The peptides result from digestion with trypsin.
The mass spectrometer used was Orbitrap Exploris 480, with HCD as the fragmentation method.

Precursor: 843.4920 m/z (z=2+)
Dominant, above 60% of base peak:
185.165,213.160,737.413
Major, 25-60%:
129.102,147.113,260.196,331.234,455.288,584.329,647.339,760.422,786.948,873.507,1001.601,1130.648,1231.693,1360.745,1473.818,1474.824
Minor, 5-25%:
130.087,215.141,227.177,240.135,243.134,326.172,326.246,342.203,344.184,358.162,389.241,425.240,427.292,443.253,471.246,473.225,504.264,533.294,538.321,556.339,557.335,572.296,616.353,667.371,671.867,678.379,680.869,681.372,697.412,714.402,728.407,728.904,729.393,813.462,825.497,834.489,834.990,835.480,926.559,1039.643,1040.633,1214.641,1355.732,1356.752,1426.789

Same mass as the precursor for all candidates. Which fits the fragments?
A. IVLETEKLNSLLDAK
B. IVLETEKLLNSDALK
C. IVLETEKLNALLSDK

B = IVLETEKLLNSDALK.

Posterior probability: 0.99
Labelled peaks:
147.113 → y1
260.196 → y2
331.234 → y3
533.294 → y5
647.339 → y6
760.422 → y7
873.507 → y8
1001.601 → y9
1130.648 → y10
1231.693 → y11
616.353 → y11 2+
1360.745 → y12
680.869 → y12 2+
1473.818 → y13
737.413 → y13 2+
786.948 → y14 2+
213.160 → b2
326.246 → b3
455.288 → b4
556.339 → b5
926.559 → b8
1039.643 → b9
1355.732 → b12
678.379 → b12 2+
1426.789 → b13
129.102 → y1-H2O
130.087 → y1-NH3
671.867 → y12-H2O 2+
728.407 → y13-H2O 2+
728.904 → y13-NH3 2+
538.321 → b5-H2O
667.371 → b6-H2O
185.165 → a2
427.292 → a4
834.489 → p-H2O 2+
215.141 → internal LE-CO
227.177 → internal LL
243.134 → internal LE
326.172 → internal LET-H2O
342.203 → internal VLE
344.184 → internal LET
443.253 → internal VLET
473.225 → internal LETE
681.372 → y12 2+ isotope
834.990 → p-H2O 2+ isotope
1474.824 → y13 isotope